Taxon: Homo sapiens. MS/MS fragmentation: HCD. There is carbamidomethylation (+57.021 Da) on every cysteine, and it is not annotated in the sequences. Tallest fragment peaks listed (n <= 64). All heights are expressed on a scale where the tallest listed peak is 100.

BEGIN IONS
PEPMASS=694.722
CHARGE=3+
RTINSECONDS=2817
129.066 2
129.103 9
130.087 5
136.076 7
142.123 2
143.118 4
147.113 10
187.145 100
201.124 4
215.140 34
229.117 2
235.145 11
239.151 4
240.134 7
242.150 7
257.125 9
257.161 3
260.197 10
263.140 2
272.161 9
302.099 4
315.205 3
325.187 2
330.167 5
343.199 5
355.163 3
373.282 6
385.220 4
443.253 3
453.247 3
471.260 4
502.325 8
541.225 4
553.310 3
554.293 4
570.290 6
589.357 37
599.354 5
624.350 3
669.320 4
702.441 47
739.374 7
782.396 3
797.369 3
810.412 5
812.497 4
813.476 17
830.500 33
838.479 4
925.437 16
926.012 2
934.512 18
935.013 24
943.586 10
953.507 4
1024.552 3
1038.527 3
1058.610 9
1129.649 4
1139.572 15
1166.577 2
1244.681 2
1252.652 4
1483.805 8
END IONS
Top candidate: TLGAQKPAADADLQLSEILK
Conf.: very high
Modified residues: none
Formula: C91H156N24O31
Calculated monoisotopic mass: 2081.1368 Da
Backbone bonds with an ion: 16 of 19
Protein match: Chromodomain-helicase-DNA-binding protein 1-like (CHD1L, Q86WJ1)
Position in protein: 500-519
Observed mass: 2081.144 Da
Stretches of unproven order: T1-L2, P7-A9
Peak annotations: y1 +K 147.113, y2 +L 260.197, y3 +I 373.282, y3++ 187.145, y4 +E 502.325, y5 +S 589.357, y6 +L 702.441, y7 +Q 830.500, y8 +L 943.586, y9 +D 1058.610, y10 +A 1129.649, y11 +D 1244.681, y14 +PAA 1483.805, y18++ 934.512, b2 +TL 215.140, b3 +G 272.161, b4 +A 343.199, b5 +Q 471.260, b6 +K 599.354, b9 +PAA 838.479, b10 +D 953.507, b11 +A 1024.552, b12 +D 1139.572, b12++ 570.290, b13 +L 1252.652, y1-H2O 129.103, y1-NH3 130.087, y7-H2O 812.497, y7-NH3 813.476, b4-H2O 325.187, b5-H2O 453.247, a4 315.205, int. GA 129.066, int. LS 201.124, int. DL 229.117, int. PAA 240.134, int. LQ 242.150, int. GAQ 257.125, int. QK 257.161, int. DAD 302.099, int. LSE 330.167, int. PAAD 355.163, int. GAQK 385.220, int. LSEI 443.253, int. PAADAD 541.225, y18++ isotope 935.013